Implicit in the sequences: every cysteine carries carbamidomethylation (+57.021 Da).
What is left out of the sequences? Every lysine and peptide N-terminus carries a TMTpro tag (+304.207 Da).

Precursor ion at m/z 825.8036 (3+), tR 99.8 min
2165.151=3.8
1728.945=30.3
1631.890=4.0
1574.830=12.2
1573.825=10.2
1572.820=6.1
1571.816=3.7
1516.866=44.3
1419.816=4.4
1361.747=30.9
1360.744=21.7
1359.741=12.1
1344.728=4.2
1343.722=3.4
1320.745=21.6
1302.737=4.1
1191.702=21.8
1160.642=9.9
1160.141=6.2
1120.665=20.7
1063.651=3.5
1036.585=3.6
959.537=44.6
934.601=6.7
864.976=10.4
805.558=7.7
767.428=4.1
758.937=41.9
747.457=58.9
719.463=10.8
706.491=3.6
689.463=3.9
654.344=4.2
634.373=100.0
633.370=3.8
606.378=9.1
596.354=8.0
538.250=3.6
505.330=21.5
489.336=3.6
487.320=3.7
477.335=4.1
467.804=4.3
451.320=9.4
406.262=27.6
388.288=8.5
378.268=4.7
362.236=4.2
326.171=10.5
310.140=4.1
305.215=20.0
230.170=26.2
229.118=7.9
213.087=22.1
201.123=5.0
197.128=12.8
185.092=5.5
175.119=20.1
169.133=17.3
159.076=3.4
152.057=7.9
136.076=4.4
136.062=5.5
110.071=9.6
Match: TVEIPDPVEAGEEVKVR
Certainty: 99%
Could also be: none close
Modifications: only the fixed ones | Chemical formula: C97[13C]14H185N23[15N]4O35 | Explained intensity: 75% | Backbone bonds with an ion: 15 of 16 | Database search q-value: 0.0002 | Observed mass: 2474.389 Da | Residues whose order the peaks leave open: K15-V16
Fragment ions:
mz,ion
634.37,b3
747.46,b4
959.54,b6
1516.87,y11
758.94,y11++
1728.95,y13
406.26,b1
213.09,internal PD
1191.70,y8
1320.75,y9
505.33,b2
1120.67,y7
175.12,y1
305.22,intact tag
169.13,internal PV-CO
197.13,internal PV
719.46,a4
326.17,internal IPD
864.98,y13++
606.38,a3
596.35,y8++
229.12,internal VE
805.56,y4
934.60,y5
185.09,internal PD-CO
201.12,internal VE-CO
378.27,a1
1419.82,y10
467.80,y5++
310.14,internal PDP
1302.74,y9-H2O
477.34,a2
1631.89,y12
689.46,y3-NH3
487.32,b2-H2O
706.49,y3
538.25,internal PDPVE
1063.65,y6

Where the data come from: Organism of origin: Homo sapiens. The proteins had been digested by trypsin. How were the spectra acquired? On Orbitrap Exploris 480, using HCD.